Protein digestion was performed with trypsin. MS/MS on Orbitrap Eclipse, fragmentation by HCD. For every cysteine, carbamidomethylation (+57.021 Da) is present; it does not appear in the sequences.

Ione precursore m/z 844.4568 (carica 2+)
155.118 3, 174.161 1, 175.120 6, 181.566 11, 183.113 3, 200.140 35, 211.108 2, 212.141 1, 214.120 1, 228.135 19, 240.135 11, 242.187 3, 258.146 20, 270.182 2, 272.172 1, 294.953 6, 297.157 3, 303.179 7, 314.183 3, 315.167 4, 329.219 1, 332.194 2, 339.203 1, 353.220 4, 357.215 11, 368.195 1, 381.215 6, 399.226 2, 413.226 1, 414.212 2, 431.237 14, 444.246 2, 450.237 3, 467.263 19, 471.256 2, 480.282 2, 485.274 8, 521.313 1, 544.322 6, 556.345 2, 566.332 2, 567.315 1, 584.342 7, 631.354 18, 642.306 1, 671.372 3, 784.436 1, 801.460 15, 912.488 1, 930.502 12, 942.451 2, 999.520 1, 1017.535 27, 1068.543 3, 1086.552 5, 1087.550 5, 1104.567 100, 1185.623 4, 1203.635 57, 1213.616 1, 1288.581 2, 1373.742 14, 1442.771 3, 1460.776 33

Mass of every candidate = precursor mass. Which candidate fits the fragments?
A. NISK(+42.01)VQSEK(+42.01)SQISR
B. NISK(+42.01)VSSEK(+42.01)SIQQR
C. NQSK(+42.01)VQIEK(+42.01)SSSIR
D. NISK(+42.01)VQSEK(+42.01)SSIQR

Choice B, NISK(+42.01)VSSEK(+42.01)SIQQR. How many b and y ions does each candidate match? 10 for A, 17 for B, 1 for C and 11 for D.

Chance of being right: 90%
Annotated peaks:
y1: 175.120
a2: 200.140
b2-17: 211.108
b2: 228.135
int(SK(+42.01)-18): 240.135
int(K(+42.01)V-28): 242.187
int(SK(+42.01)): 258.146
int(K(+42.01)V): 270.182
b3-18: 297.157
y2: 303.179
b3: 315.167
int(SK(+42.01)V-18): 339.203
int(SK(+42.01)V): 357.215
y3-18: 413.226
y3-17: 414.212
y3: 431.237
int(SK(+42.01)VS): 444.246
b4-18: 467.263
b4: 485.274
y4: 544.322
a5: 556.345
b5-18: 566.332
b5-17: 567.315
b5: 584.342
y5: 631.354
b6: 671.372
y6-17: 784.436
y6: 801.460
y7-18: 912.488
y7: 930.502
y8-18: 999.520
y8: 1017.535
y9-18: 1086.552
y9-17: 1087.550
y9: 1104.567
y10-18: 1185.623
y10: 1203.635
y11: 1373.742
y12-18: 1442.771
y12: 1460.776